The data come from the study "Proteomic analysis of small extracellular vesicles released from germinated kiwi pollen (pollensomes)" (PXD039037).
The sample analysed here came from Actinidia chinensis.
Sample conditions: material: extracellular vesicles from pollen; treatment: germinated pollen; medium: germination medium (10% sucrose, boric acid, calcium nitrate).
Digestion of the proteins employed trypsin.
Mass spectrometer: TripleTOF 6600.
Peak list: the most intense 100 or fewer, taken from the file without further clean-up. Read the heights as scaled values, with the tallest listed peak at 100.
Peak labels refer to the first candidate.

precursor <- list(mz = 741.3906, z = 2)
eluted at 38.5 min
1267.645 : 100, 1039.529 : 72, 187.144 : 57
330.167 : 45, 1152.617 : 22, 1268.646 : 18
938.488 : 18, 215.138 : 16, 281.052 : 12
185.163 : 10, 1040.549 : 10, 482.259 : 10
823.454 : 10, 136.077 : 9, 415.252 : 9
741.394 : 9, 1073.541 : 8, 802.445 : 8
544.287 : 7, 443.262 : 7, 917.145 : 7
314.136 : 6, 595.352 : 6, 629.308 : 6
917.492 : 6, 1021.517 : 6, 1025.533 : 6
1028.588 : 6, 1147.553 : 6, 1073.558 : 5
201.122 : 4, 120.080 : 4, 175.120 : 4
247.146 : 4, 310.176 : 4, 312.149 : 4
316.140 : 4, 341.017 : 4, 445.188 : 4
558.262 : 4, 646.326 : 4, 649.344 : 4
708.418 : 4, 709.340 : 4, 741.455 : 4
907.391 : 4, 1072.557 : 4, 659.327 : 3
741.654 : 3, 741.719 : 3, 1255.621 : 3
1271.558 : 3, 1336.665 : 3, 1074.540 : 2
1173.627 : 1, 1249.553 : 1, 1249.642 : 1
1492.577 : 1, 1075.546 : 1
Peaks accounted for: 310.176 (y2+), 482.259 (y4+), 595.352 (y5+), 708.418 (y6+), 823.454 (y7+), 938.488 (y8+), 1039.529 (y9+), 1152.617 (y10+), 1267.645 (y11+), 215.138 (b2+), 330.167 (b3+), 659.327 (b6+), 1021.517 (y9-H2O+), 1249.642 (y11-H2O+), 312.149 (b3-H2O+), 187.144 (a2+), 741.394 (precursor++), 136.077 (imm(Y)), 1268.646 (y11+ isotope)
Potential peptides:
#1 TLDITDDILATYK - secure
Modifications: none; Precursor mass error: +0.4 ppm; Source protein: Pyrophosphate--fructose 6-phosphate 1-phosphotransferase subunit alpha (PFP-ALPHA, A0A2R6RM90); Protein positions: 136-148; Species: Actinidia chinensis